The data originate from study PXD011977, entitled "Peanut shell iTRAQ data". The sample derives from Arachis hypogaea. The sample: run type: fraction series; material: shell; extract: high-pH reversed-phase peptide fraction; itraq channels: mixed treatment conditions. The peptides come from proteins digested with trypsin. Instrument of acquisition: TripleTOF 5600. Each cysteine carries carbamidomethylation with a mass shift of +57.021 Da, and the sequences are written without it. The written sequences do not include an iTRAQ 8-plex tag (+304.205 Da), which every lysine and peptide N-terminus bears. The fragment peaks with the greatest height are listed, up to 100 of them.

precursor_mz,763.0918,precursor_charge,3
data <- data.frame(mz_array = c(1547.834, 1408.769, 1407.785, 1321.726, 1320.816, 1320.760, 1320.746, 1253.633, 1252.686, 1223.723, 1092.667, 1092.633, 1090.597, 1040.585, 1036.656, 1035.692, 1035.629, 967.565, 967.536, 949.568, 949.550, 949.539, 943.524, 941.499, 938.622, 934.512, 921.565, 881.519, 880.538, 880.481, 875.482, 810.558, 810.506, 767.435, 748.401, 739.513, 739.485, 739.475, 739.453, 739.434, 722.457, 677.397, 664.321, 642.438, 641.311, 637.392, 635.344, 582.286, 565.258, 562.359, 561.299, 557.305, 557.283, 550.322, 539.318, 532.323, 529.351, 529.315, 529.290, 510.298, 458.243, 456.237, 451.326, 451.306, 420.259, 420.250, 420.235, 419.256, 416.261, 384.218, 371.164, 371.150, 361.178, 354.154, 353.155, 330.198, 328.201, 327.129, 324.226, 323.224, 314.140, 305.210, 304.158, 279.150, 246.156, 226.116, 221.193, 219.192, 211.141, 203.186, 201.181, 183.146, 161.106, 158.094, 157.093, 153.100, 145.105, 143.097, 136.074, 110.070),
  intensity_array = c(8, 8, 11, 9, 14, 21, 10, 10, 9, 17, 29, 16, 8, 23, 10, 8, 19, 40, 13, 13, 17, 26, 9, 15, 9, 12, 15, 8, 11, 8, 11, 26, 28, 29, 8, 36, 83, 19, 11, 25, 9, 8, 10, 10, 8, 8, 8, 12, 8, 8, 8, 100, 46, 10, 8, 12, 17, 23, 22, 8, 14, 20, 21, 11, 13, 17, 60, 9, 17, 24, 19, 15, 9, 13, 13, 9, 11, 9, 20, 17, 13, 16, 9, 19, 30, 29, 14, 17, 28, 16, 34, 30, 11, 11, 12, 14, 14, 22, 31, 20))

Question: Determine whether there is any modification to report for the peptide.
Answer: Nope.

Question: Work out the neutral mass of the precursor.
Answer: Take the m/z, subtract 1.00728, multiply what remains by 3, and you get 2286.254 Da.

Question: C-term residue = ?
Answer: R, that is, arginine.

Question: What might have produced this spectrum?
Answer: DHPIISPMGPQAPLLAGLR
Conf.: very high, 99%

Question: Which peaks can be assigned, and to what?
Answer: 110.070 is imm H, 158.094 is y1-NH3, 279.150 is b2++, 324.226 is PII internal, 328.201 is y3-NH3, 384.218 is b4++, 416.261 is y4, 420.235 is b1, 529.351 is y5, 557.305 is b2, 642.438 is y6, 722.457 is y7-NH3, 739.485 is y7, 767.435 is b4, 810.506 is y8, 921.565 is y9-NH3, 949.539 is b6-H2O, 967.565 is b6, 1035.629 is y10, 1092.667 is y11, 1252.686 is b9, 1320.746 is y13, 1407.785 is y14

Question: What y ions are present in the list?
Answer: y4, y5, y6, y7, y8, y10, y11, y13 and y14.

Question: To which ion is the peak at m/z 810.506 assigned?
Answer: m/z 810.506 represents y8, namely the last 8 residues (APLLAGLR), charge 1+.